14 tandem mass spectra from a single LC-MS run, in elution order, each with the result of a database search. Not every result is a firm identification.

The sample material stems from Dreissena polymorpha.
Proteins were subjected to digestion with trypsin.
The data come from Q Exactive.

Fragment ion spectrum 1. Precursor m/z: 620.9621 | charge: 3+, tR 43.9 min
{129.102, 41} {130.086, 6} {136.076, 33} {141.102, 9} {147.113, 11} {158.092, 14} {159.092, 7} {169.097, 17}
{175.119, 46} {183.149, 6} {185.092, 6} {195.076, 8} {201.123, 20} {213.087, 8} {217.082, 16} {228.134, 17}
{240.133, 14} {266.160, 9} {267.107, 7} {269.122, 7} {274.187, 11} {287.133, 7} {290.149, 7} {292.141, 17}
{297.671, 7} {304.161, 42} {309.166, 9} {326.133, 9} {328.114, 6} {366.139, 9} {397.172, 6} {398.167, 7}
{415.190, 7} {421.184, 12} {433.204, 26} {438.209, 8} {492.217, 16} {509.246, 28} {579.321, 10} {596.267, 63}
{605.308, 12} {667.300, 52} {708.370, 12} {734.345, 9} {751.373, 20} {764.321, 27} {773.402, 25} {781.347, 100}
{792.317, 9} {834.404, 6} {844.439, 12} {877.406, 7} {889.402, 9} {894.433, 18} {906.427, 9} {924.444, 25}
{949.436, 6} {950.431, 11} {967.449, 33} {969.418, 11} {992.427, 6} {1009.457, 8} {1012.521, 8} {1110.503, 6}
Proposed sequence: (+43.01)-KHEAIETDINAYEER (likely, 70%); or K(+43.01)HEAIETDINAYEER (unlikely, 20%)
Protein match: Uncharacterized protein (DPMN_099624, A0A9D4R7U4)
Labelled peaks (first sequence): 175.119: y1; 304.161: y2; 433.204: y3; 596.267: y4; 667.300: y5; 781.347: y6; 894.433: y7; 1009.457: y8; 1110.503: y9; 309.166: b2; 438.209: b3; 509.246: b4; 751.373: b6; 967.449: b8; 158.092: y1-NH3; 287.133: y2-NH3; 415.190: y3-H2O; 764.321: y6-NH3; 877.406: y7-NH3; 992.427: y8-NH3; 292.141: b2-NH3; 421.184: b3-NH3; 492.217: b4-NH3; 605.308: b5-NH3; 734.345: b6-NH3; 834.404: b7-H2O; 949.436: b8-H2O; 217.082: int(TD); 228.134: int(IN); 267.107: int(HE); 136.076: imm(Y)

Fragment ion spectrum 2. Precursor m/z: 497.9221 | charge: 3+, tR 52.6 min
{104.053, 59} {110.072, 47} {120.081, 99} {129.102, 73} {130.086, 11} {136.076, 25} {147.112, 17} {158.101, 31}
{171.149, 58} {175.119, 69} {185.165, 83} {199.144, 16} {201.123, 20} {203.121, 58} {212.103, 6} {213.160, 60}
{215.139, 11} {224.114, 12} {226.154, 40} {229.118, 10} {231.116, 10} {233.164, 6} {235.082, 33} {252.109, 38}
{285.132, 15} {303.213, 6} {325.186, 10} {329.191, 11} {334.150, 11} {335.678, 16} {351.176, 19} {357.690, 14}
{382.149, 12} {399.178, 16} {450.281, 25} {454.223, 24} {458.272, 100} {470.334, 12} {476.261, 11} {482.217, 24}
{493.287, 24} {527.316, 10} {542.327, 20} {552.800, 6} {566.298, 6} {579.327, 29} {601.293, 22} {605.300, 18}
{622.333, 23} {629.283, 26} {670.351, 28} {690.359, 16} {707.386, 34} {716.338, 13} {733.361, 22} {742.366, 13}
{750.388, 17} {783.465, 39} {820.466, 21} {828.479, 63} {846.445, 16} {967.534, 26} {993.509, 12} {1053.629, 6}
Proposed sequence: MVNHFIQEFK(+43.01)R (probable, 90%)
Theoretical neutral mass: 1490.7453 Da
Order not shown by the fragments: M1-V2, N3-H4, F9-K10
Labelled peaks: 175.119: y1; 493.287: y3; 622.333: y4; 750.388: y5; 231.116: b2; 482.217: b4; 629.283: b5; 742.366: b6; 329.191: y2-NH3; 476.261: y3-NH3; 605.300: y4-NH3; 733.361: y5-NH3; 846.445: y6-NH3; 993.509: y7-NH3; 203.121: a2; 454.223: a4; 601.293: a5; 351.176: int(VNH); 399.178: int(NHF); 104.053: imm(M); 110.072: imm(H); 120.081: imm(F)

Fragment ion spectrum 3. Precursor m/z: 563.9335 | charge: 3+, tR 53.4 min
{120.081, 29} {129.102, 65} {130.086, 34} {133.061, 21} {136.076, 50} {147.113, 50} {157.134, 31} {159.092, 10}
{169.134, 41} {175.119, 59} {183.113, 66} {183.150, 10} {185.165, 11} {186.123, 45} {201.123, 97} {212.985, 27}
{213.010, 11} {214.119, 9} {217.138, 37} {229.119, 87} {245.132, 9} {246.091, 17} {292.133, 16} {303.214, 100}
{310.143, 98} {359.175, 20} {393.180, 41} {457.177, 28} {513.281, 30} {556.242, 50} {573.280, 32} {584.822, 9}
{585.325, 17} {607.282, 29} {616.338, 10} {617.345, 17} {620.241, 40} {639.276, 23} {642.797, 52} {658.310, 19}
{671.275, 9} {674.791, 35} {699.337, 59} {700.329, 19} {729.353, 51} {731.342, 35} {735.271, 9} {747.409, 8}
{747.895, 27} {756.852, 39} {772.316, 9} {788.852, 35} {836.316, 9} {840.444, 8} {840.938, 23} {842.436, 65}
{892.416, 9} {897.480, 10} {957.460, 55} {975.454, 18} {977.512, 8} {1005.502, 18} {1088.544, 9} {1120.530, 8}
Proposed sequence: LDLAGRDLTDYM(+15.99)M(+31.99)K (probable, 90%)
Theoretical neutral mass: 1688.7750 Da
Order not shown by the fragments: G5-L8
Labelled peaks: 147.113: y1; 310.143: y2; 457.177: y3; 620.241: y4; 735.271: y5; 836.316: y6; 639.276: y10++; 674.791: y11++; 731.342: y12++; 788.852: y13++; 229.119: b2; 129.102: y1-H2O; 130.086: y1-NH3; 292.133: y2-H2O; 393.180: y3-CH4SO; 556.242: y4-CH4SO; 671.275: y5-CH4SO; 772.316: y6-CH4SO; 607.282: y10-CH4SO++; 642.797: y11-CH4SO++; 699.337: y12-CH4SO++; 756.852: y13-CH4SO++; 201.123: a2; 136.076: imm(Y)

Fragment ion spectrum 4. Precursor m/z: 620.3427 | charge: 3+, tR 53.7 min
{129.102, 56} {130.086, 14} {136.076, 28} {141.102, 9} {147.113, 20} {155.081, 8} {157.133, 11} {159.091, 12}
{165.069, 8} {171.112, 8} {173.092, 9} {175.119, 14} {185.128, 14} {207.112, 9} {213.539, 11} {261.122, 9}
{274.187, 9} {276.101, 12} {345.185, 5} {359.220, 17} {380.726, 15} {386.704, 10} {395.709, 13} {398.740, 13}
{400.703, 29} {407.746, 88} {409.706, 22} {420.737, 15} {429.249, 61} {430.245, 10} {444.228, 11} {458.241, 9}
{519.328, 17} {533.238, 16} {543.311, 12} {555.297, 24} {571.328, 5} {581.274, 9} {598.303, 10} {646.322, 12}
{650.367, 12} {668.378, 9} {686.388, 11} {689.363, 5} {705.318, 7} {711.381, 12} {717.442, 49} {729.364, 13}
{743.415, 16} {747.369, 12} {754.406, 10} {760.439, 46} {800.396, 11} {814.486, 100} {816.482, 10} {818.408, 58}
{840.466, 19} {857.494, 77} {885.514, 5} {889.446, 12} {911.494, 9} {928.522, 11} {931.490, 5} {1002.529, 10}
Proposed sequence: M(+15.99)QKEITALAPPTMK(+43.01)IK (probable, 85%)
Theoretical neutral mass: 1858.0056 Da
Order not shown by the fragments: K3-E4, P11-I15
Labelled peaks: 147.113: y1; 760.439: y6; 380.726: y6++; 857.494: y7; 429.249: y7++; 928.522: y8; 571.328: y15+++; 276.101: b2; 533.238: b4; 646.322: b5; 747.369: b6; 818.408: b7; 409.706: b7++; 931.490: b8; 1002.529: b9; 129.102: y1-H2O; 130.086: y1-NH3; 743.415: y6-NH3; 840.466: y7-NH3; 420.737: y7-NH3++; 911.494: y8-NH3; 729.364: b6-H2O; 754.406: b7-CH4SO; 800.396: b7-H2O; 400.703: b7-H2O++; 155.081: int(TA-H2O); 157.133: int(AL-CO); 173.092: int(TA); 185.128: int(AL); 598.303: int(PPTMK(+43.01)); 711.381: int(PPTMK(+43.01)I)

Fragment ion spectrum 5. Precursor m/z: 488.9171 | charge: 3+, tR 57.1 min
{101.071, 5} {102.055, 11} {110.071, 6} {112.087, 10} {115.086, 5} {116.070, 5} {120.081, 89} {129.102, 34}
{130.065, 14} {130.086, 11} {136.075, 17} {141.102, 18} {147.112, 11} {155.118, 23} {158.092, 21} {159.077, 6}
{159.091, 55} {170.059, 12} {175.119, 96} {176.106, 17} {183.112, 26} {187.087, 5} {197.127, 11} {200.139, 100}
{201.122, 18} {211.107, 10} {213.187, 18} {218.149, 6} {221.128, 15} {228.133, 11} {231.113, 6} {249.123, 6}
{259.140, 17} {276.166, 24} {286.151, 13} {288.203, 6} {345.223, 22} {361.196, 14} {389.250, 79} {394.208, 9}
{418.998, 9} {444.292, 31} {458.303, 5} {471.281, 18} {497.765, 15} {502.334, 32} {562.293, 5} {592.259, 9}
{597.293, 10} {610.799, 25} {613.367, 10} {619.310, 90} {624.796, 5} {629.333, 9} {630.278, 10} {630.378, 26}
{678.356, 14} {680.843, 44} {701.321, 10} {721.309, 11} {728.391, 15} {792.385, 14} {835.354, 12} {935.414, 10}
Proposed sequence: NINEVENQILTR, carrying a sodium ion in place of a proton (+21.982 Da) at an undetermined site (probable, 90%)
Protein match: F-actin cross-linking protein (DPMN_090261, A0A9D4KXE1)
Labelled peaks: 175.119: y1; 276.166: y2; 389.250: y3; 502.334: y4; 562.293: y9++; 619.310: y10++; 228.133: b2; 721.309: b6; 835.354: b7; 158.092: y1-NH3; 259.140: y2-NH3; 613.367: y5-NH3; 610.799: y10-NH3++; 211.107: b2-NH3; 200.139: a2; 101.071: imm(Q); 102.055: imm(E); 112.087: imm(R-NH3)

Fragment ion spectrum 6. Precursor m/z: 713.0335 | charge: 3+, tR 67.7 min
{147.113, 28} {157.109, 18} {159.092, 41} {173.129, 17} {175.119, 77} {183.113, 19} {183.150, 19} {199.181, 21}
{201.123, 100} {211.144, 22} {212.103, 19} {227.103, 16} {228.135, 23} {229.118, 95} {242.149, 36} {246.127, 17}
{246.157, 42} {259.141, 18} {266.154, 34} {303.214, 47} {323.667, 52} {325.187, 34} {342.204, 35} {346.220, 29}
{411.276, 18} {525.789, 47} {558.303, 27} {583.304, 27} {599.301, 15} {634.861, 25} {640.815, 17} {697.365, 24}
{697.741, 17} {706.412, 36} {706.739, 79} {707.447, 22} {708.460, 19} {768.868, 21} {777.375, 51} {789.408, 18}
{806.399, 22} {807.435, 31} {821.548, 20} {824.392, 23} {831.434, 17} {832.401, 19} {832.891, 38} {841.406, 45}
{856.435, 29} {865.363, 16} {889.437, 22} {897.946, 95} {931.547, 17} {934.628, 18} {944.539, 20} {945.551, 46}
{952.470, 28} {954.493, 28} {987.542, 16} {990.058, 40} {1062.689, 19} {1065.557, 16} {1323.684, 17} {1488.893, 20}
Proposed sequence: DLILQC(+57.02)LDDKDESIRFR at M+1 (confident, 99%)
Theoretical neutral mass: 2135.0681 Da
Protein match: AP-3 complex subunit delta domain-containing protein (DPMN_085914, A0A9D4BKP6)
Order not shown by the fragments: D1-L2, K10-F16
Labelled peaks: 175.119: y1; 525.789: y8++; 583.304: y9++; 640.815: y10++; 697.365: y11++; 777.375: y12++; 841.406: y13++; 897.946: y14++; 954.493: y15++; 229.118: b2; 342.204: b3; 157.109: y1-H2O; 768.868: y12-NH3++; 832.401: y13-H2O++; 832.891: y13-NH3++; 889.437: y14-NH3++; 599.301: b10-NH3++; 201.123: a2

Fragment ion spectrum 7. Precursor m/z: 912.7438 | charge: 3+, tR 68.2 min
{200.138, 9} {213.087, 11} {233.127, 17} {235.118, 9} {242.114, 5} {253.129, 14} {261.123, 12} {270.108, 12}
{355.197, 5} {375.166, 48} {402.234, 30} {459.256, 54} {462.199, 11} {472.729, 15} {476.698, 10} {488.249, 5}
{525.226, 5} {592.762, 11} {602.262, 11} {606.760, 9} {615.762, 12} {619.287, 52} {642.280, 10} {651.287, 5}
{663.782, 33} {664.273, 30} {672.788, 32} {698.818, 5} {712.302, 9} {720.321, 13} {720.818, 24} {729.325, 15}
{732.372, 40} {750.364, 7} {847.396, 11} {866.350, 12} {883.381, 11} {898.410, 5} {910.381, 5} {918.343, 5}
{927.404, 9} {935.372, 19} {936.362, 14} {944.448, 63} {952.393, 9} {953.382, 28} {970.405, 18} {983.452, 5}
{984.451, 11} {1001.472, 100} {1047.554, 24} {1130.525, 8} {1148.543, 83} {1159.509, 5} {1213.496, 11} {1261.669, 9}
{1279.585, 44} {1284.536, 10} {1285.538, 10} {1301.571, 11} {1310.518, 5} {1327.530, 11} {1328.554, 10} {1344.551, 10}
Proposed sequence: QK(+43.01)EMHGESPYNIMFGPDIC(+57.02)GPGTK (probable, 90%)
Theoretical neutral mass: 2735.2142 Da
Protein match: Calreticulin (DPMN_030533, A0A9D4RI67)
Order not shown by the fragments: Q1-E7, P9-Y10, P21-K24
Labelled peaks: 402.234: y4; 459.256: y5; 619.287: y6; 732.372: y7; 847.396: y8; 944.448: y9; 472.729: y9++; 1001.472: y10; 1148.543: y11; 1279.585: y12; 883.381: b7; 970.405: b8; 615.762: b10++; 1344.551: b11; 672.788: b11++; 729.325: b12++; 602.262: y6-NH3; 983.452: y10-H2O; 984.451: y10-NH3; 1130.525: y11-H2O; 866.350: b7-NH3; 952.393: b8-H2O; 953.382: b8-NH3; 476.698: b8-H2O++; 525.226: b9-H2O++; 1213.496: b10-NH3; 606.760: b10-H2O++; 1327.530: b11-NH3; 663.782: b11-H2O++; 664.273: b11-NH3++; 720.321: b12-H2O++; 720.818: b12-NH3++; 213.087: int(PD); 233.127: int(PY-CO); 261.123: int(PY); 270.108: int(GPD); 375.166: int(PYN); 462.199: int(SPYN); 488.249: int(PYNI)

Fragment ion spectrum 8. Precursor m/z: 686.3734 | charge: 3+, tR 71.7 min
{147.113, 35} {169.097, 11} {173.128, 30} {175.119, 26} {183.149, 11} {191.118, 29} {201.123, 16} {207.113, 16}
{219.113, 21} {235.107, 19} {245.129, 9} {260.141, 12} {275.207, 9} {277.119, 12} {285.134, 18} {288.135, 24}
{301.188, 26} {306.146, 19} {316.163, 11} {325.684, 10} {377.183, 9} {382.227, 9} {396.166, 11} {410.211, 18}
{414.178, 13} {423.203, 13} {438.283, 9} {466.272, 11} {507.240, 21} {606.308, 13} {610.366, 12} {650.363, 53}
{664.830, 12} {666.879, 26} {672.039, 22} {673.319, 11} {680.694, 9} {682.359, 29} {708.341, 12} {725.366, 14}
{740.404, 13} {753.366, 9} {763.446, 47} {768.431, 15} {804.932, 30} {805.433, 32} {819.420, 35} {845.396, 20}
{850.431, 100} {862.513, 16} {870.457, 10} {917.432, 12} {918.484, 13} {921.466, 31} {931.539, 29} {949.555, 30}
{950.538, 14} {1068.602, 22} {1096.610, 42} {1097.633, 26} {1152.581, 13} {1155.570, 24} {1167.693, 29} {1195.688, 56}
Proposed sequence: APIRPDIVSFVHFEMK(+43.01)K (likely, 80%)
Labelled peaks: 147.113: y1; 725.366: y5; 169.097: b2; 438.283: b4; 650.363: b6; 325.684: b6++; 763.446: b7; 382.227: b7++; 862.513: b8; 949.555: b9; 1096.610: b10; 1195.688: b11; 666.879: b12++; 740.404: b13++; 804.932: b14++; 870.457: b15++; 301.188: y2-NH3; 708.341: y5-NH3; 845.396: y6-NH3; 423.203: y6-NH3++; 931.539: b9-H2O; 466.272: b9-H2O++; 1167.693: a11; 680.694: precursor-NH3+++; 396.166: int(HFE-H2O); 414.178: int(HFE); 805.433: b14++ iso1

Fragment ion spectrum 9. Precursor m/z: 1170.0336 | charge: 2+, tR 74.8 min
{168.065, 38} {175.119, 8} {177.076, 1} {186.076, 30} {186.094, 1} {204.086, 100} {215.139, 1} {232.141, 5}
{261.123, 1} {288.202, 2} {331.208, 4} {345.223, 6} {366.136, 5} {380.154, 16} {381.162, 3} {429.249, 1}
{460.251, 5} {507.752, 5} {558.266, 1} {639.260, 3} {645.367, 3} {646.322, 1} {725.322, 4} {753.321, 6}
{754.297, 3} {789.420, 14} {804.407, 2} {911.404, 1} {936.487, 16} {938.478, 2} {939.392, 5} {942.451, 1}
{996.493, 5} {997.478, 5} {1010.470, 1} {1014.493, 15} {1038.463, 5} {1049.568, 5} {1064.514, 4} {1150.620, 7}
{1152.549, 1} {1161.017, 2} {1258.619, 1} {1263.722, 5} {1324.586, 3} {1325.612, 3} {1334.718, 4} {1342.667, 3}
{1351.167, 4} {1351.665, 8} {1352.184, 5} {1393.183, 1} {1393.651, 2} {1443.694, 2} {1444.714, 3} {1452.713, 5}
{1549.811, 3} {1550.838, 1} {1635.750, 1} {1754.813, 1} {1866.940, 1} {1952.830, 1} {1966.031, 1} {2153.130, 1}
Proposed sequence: NPAGFAFVEFEDPRDADDAVR at M+1 (probable, 90%)
Theoretical neutral mass: 2337.0662 Da
Protein match: Uncharacterized protein (DPMN_012858, A0A9D4N7S5)
Order not shown by the fragments: N1-A6, F7-V8, E9-D12, P13-D15, A16-D17, A19-V20
Labelled peaks: 175.119: y1; 345.223: y3; 460.251: y4; 646.322: y6; 1014.493: y9; 558.266: b6; 804.407: b8; 1324.586: b12; 996.493: y9-H2O; 997.478: y9-NH3; 1161.017: precursor-NH3++

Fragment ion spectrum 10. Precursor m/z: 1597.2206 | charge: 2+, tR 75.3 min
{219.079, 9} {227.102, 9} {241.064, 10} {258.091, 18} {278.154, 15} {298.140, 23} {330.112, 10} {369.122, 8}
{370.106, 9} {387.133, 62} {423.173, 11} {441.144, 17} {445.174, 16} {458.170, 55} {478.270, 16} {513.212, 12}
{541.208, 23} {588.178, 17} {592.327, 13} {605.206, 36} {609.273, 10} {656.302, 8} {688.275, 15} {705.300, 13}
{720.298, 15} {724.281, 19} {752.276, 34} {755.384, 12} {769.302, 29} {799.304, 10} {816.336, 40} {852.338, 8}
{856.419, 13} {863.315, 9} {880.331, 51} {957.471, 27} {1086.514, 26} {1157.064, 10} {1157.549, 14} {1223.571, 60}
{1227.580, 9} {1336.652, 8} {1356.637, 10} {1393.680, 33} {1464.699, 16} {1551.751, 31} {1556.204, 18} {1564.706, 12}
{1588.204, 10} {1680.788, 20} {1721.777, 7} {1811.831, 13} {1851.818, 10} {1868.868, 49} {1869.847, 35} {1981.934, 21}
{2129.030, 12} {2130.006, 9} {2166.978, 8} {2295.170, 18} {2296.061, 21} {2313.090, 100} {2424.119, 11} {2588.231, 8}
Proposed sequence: C(+57.02)PEAM(+15.99)FQPSFLGMESAGIHETTYNSIMK at M+1 (confident, 98%)
Theoretical neutral mass: 3191.4072 Da
Order not shown by the fragments: C1-P2, P8-F10, S15-A16, Y23-N24, S25-I26, M27-K28
Labelled peaks: 278.154: y2; 478.270: y4; 755.384: y6; 856.419: y7; 957.471: y8; 1086.514: y9; 1223.571: y10; 1336.652: y11; 1393.680: y12; 1551.751: y14; 1680.788: y15; 1811.831: y16; 1868.868: y17; 1981.934: y18; 2313.090: y21; 2588.231: y23; 258.091: b2; 387.133: b3; 458.170: b4; 605.206: b5; 752.276: b6; 880.331: b7; 1851.818: y17-NH3; 2296.061: y21-NH3; 2424.119: y22-NH3; 369.122: b3-H2O; 541.208: b5-CH4SO; 688.275: b6-CH4SO; 816.336: b7-CH4SO; 863.315: b7-NH3; 724.281: a6; 852.338: a7; 1564.706: precursor-CH4SO++; 1588.204: precursor-NH3++; 219.079: int(AM(+15.99)); 227.102: int(PE); 298.140: int(PEA); 423.173: int(M(+15.99)FQ); 445.174: int(PEAM(+15.99)); 720.298: int(PEAM(+15.99)FQ)

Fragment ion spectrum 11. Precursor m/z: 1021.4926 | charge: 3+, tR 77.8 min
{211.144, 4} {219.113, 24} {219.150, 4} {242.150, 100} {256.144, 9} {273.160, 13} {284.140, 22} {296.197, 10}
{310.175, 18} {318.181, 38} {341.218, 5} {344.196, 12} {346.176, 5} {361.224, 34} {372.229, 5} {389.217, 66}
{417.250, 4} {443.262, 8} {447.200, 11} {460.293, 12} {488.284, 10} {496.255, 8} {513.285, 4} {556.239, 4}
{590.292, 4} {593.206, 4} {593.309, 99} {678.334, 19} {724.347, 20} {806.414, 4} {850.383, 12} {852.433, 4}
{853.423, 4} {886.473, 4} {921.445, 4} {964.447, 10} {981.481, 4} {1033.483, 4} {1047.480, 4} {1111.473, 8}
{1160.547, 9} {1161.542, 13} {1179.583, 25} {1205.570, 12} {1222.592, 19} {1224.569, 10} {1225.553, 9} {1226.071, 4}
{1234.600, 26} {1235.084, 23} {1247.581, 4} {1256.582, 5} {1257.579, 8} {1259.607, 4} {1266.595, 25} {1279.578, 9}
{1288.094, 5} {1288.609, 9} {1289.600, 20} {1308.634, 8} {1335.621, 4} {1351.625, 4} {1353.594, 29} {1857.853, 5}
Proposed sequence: no confident match

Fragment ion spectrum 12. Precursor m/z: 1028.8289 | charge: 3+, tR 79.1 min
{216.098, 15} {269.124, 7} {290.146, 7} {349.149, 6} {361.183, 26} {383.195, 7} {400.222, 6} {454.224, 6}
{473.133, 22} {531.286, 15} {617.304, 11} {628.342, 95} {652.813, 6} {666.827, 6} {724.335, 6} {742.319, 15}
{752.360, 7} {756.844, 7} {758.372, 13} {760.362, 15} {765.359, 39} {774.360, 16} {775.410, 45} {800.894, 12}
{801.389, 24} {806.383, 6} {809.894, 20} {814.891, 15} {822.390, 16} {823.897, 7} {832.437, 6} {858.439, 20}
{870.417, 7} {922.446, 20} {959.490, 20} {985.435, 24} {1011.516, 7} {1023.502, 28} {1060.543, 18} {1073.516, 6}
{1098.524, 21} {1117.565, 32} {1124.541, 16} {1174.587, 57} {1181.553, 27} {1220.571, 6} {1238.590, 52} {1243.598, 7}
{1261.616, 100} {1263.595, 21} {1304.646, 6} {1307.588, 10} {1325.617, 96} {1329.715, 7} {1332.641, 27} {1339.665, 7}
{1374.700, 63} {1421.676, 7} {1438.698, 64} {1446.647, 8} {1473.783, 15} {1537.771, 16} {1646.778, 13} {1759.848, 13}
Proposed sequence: C(+39.99)DVDIRKDLYANTVLSGGTTM(+15.99)FPGIADR (likely, 70%)
Labelled peaks: 290.146: y2; 361.183: y3; 531.286: y5; 628.342: y6; 775.410: y7; 922.446: y8; 1023.502: y9; 1124.541: y10; 1181.553: y11; 1238.590: y12; 1325.617: y13; 1438.698: y14; 1537.771: y15; 473.133: b4; 742.319: b6; 870.417: b7; 985.435: b8; 1098.524: b9; 1332.641: b11; 666.827: b11++; 774.360: b13++; 1646.778: b14; 823.897: b14++; 1759.848: b15; 758.372: y7-NH3; 959.490: y9-CH4SO; 1060.543: y10-CH4SO; 1117.565: y11-CH4SO; 1174.587: y12-CH4SO; 1220.571: y12-H2O; 1261.616: y13-CH4SO; 1307.588: y13-H2O; 1374.700: y14-CH4SO; 1421.676: y14-NH3; 765.359: b13-H2O++; 814.891: b14-H2O++; 1073.516: b20-NH3++; 216.098: int(NT); 349.149: int(YAN)

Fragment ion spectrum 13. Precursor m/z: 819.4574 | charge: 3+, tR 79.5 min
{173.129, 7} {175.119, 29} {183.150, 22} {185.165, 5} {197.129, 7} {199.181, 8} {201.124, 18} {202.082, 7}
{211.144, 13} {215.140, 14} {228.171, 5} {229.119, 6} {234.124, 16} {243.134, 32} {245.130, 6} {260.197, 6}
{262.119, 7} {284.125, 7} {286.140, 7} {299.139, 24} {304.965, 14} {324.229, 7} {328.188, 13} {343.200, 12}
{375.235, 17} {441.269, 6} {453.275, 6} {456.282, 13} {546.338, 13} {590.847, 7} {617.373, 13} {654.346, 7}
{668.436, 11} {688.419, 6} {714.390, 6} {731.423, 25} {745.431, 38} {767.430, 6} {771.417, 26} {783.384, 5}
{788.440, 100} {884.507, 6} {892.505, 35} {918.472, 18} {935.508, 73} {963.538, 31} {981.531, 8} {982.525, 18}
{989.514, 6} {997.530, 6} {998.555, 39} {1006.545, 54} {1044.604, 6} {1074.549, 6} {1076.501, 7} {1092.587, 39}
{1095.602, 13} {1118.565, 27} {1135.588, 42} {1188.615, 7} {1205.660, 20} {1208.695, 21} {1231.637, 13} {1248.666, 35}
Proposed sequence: VKDVILESNPLLEAFGNAK(+43.01)TVR (probable, 90%)
Theoretical neutral mass: 2455.3435 Da
Protein match: Uncharacterized protein (DPMN_114026, A0A9D4KJ51)
Order not shown by the fragments: V1-K2, V4-L6, E7-S8, T20-V21
Labelled peaks: 175.119: y1; 375.235: y3; 546.338: y4; 617.373: y5; 731.423: y6; 788.440: y7; 935.508: y8; 1006.545: y9; 1135.588: y10; 1248.666: y11; 228.171: b2; 343.200: b3; 668.436: b6; 884.507: b8; 998.555: b9; 1095.602: b10; 1208.695: b11; 714.390: y6-NH3; 771.417: y7-NH3; 918.472: y8-NH3; 989.514: y9-NH3; 1118.565: y10-NH3; 1231.637: y11-NH3; 211.144: b2-NH3; 981.531: b9-NH3; 173.129: int(TV-CO); 201.124: int(TV); 202.082: int(SN); 215.140: int(LE-CO); 243.134: int(LE); 324.229: int(PLL); 328.188: int(DVI); 441.269: int(DVIL); 456.282: int(KDVI)

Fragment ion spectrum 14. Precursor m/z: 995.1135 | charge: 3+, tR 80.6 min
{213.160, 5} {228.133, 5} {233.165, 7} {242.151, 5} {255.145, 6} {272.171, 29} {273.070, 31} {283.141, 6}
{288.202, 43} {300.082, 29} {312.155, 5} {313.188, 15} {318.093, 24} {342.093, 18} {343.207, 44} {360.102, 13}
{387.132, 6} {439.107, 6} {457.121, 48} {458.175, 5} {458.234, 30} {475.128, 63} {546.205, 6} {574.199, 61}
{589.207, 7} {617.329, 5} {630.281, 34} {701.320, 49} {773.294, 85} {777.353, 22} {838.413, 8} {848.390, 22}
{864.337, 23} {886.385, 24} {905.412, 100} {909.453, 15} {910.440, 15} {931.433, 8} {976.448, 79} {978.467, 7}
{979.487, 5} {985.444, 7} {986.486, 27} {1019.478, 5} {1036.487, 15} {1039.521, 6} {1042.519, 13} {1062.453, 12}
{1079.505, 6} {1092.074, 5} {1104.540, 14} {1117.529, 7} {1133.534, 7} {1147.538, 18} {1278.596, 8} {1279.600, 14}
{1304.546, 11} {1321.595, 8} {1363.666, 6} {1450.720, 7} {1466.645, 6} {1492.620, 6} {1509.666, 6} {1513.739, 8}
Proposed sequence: MADDGDVAALVVDNGSGMC(+57.02)KAGFAGDDAPR at M+1 (likely, 75%); or MADDGDVAALVVDN(+0.98)GSGMC(+57.02)KAGFAGDDAPR (unlikely, 10%)
Protein match: Uncharacterized protein (DPMN_090898, A0A9D4L125)
Labelled peaks (first sequence): 272.171: y2; 343.207: y3; 458.234: y4; 630.281: y6; 701.320: y7; 848.390: y8; 905.412: y9; 976.448: y10; 1104.540: y11; 255.145: y2-NH3; 242.151: int(VAA)